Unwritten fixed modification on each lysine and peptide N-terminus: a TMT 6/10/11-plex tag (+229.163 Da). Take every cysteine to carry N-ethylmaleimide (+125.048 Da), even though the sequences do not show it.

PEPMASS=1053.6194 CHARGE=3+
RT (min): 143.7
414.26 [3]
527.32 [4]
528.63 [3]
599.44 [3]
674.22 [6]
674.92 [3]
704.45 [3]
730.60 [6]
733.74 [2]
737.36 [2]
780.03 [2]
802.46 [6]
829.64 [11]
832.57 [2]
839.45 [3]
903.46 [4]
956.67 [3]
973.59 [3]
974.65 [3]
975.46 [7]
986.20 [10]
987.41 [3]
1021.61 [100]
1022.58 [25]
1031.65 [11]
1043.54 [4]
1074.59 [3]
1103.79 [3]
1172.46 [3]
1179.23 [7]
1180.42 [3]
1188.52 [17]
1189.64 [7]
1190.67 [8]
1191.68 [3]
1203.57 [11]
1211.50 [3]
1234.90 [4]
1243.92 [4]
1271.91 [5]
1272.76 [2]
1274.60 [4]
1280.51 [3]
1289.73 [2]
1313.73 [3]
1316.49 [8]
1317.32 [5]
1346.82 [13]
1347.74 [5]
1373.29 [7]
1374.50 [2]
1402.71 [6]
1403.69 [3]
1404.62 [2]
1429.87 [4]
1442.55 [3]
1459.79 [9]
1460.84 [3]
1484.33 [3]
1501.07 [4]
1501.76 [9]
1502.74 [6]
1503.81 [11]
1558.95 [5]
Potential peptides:
1. AIIFQGNTNPTDVVLGVFSKPLITR, 99%
Elemental formula: C140[13C]8H242N34[15N]2O39
Cleavages seen: 15 of 24
Protein: Neuropilin-1 (Nrp1, P97333)
Protein positions: 378-402
Species: Mus musculus
Order taken from the database: F4-Q5, G6-N7, P10-D12, F18-S19, P21-R25
Ions assigned:
599.44 y5
956.67 y6
1190.67 y8
1289.73 y9
1346.82 y10
1459.79 y11
1558.95 y12
780.03 y12++
829.64 y13++
986.20 y16++
1179.23 y20++
1373.29 y23++
1429.87 y24++
414.26 b2
527.32 b3
802.46 b5
973.59 b7
1074.59 b8
1188.52 b9
1501.76 b12
1189.64 b9 isotope
1191.68 y8 isotope
1347.74 y10 isotope
1460.84 y11 isotope
1502.74 b12 isotope

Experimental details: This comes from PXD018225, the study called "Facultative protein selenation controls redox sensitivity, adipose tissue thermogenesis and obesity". The sample was obtained from Mus musculus. Enzymatic digestion was performed using trypsin. Instrument = LTQ Orbitrap Velos; fragmentation = CID. Fragment masses are of low resolution, good to about 0.5 m/z.